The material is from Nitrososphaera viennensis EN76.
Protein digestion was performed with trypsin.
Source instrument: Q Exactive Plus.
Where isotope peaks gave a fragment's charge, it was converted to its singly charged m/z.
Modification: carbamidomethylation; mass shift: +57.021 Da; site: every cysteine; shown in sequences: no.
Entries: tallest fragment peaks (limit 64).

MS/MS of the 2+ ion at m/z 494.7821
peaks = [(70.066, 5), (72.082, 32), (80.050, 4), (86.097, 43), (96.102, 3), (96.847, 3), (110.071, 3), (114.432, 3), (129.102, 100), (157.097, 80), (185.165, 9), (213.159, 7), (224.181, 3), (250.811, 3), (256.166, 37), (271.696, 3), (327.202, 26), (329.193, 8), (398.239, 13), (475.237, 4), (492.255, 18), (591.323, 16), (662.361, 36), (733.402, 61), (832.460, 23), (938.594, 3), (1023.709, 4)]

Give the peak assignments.
329.193 [y3 +GPR]; 492.255 [y4 +Y]; 591.323 [y5 +V]; 662.361 [y6 +A]; 733.402 [y7 +A]; 832.460 [y8 +V]; 157.097 [b1 +(carb)-I]; 256.166 [b2 +V]; 327.202 [b3 +A]; 398.239 [b4 +A]; 129.102 [a1]; 70.066 [imm(P)]; 72.082 [imm(V)]; 86.097 [imm(L/I)]

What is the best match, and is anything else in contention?
(carb)-IVAAVYGPR (0.90)

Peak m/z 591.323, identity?
The ion at m/z 591.323 is y5, corresponding to the last 5 residues (VYGPR), charge 1+.

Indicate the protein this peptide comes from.
Exosome complex component Rrp41 (ecx1, A0A060HEZ9), residues 49 to 57.

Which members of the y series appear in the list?
y3, y4, y5, y6, y7 and y8.